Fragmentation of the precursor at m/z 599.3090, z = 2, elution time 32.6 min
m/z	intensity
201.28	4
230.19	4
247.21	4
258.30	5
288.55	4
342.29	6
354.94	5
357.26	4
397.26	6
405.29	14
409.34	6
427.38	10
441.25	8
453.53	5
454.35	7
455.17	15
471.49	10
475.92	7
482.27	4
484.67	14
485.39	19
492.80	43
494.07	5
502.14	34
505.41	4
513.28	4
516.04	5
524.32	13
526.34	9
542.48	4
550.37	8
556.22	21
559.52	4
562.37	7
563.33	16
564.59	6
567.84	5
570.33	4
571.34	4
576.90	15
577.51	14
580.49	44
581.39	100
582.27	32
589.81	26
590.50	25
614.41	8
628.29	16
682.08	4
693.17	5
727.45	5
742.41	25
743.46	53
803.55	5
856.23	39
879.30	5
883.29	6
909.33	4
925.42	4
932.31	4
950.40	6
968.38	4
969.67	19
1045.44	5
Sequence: IDLLDDSC[+57.0215]IK[+6.0201]
Match confidence: high
Close rivals: n/a
Modifications: carbamidomethylation on C8 and a heavy SILAC label on K10; Molecular formula: C44[13C]6H86N12O19S; Precursor error: -1.6 ppm; Intensity explained: 26%; Backbone bonds with an ion: 7 of 9; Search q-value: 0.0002; Source protein: Ras-related protein Rab-23 (Rab23, P35288); Location: 123-132; Observed mass: 1196.603 Da
Ions assigned: 342.29 b3; 427.38 a4; 455.17 b4; 485.39 y8++; 513.28 y4; 570.33 b5; 590.50 precursor-H2O++; 628.29 y5; 743.46 y6; 856.23 y7; 932.31 b8; 969.67 y8; 1045.44 b9

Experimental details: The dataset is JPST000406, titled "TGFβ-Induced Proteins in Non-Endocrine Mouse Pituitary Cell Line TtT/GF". Derived from Mus musculus. Sample details: strain: TtT/GF; material: cultured cells; silac mix: vehicle (light) and TGFβ (heavy); fraction: fraction 1. Protease for the digest: trypsin. Mass spectrometer: LTQ Orbitrap. Low-resolution MS/MS; allow 0.5 m/z on fragment masses.